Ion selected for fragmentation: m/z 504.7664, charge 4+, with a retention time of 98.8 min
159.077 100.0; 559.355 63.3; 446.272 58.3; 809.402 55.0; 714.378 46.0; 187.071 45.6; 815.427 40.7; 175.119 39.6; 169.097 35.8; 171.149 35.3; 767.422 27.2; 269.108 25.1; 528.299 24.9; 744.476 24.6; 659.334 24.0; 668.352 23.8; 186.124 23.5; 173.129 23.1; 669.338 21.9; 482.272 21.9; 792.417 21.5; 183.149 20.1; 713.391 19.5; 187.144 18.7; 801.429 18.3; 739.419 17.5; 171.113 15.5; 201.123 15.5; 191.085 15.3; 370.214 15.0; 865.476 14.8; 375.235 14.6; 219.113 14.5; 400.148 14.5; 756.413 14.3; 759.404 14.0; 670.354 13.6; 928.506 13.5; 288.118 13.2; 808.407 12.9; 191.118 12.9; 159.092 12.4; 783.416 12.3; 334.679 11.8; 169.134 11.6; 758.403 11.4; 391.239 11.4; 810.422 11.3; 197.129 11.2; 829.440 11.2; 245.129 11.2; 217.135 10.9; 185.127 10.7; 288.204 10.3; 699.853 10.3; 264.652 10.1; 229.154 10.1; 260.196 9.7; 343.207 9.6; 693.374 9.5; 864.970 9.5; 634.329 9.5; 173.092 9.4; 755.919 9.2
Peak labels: y2 +LK 260.196 | y3 +M 391.239 | y4 +H 528.299 | y4 2+ 264.652 | y5 +M 659.334 | y6 +V 758.403 | y7 +G 815.427 | y8 +L 928.506 | y13 2+ 755.919 | y14 2+ +F 829.440 | y15 2+ +A 864.970 | b2 +TG 159.077 | b3 +E 288.118 | b13-H2O 2+ 670.354 | int(MHM) 400.148 | int(ERPV) 482.272 | y15 2+ iso1 865.476
Match: TGEAFERPVTLGVMHMLK
Assignment confidence: 99%
Also possible: -
Modifications: none; Formula: C89H146N24O25S2; Matched intensity: 27%; Bonds covered: 11 of 17; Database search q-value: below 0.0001; Protein's organism: Cupriavidus metallidurans

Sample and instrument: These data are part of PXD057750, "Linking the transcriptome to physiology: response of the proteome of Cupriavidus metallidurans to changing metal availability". The sample material stems from Cupriavidus metallidurans CH34. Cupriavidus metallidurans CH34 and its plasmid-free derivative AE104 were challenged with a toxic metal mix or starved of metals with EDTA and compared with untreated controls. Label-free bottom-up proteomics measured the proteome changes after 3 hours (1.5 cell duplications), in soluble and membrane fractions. Digestion protease: trypsin. Instrument: Orbitrap Exploris 480; fragmentation: HCD.